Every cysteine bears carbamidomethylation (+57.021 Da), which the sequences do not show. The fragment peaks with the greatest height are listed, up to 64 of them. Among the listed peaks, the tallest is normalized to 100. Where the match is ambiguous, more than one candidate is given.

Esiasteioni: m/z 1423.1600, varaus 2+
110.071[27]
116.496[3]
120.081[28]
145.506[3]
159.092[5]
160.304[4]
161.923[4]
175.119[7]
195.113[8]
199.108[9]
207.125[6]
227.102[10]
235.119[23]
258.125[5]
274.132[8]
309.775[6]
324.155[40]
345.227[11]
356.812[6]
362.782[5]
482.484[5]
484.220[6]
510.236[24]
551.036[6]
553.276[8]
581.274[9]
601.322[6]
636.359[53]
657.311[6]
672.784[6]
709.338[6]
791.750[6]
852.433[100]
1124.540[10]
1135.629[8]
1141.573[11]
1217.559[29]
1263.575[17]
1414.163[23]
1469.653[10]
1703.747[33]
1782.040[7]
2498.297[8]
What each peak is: y8 = 852.433 | y6 = 636.359 | internal PPE = 324.155 | y15 = 1703.747 | y11 = 1217.559 | immonium F = 120.081 | immonium H = 110.071 | internal PPEW = 510.236 | p-NH3^2 = 1414.163 | internal PH = 235.119 | b10 = 1141.573 | y3 = 345.227 | b10-NH3 = 1124.540 | internal PE = 227.102 | y13 = 1469.653 | internal PE-CO = 199.108 | internal PPEWA = 581.274 | internal PP = 195.113 | y1 = 175.119 | internal PH-CO = 207.125 | internal PEWA = 484.220 | immonium W = 159.092 | internal WA = 258.125
Match: ATFPPEWAQLPHHDSYDSEGPHGLR picked at isotope +1 (confidence 90%)
Elemental formula: C128H178N36O39
Monoisotopic mass: 2843.3052 Da
Share of listed intensity explained: 79%
Taxon: Homo sapiens
Precursor neutral mass: 2844.305 Da (M+1 peak)
Residues whose order the peaks leave open: A1-L10, P11-H12, H13-D14, S15-D17, S18-E19, G20-H22, G23-L24

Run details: Organism(s): Homo sapiens. The peptides come from proteins digested with trypsin. Acquired with HCD fragmentation.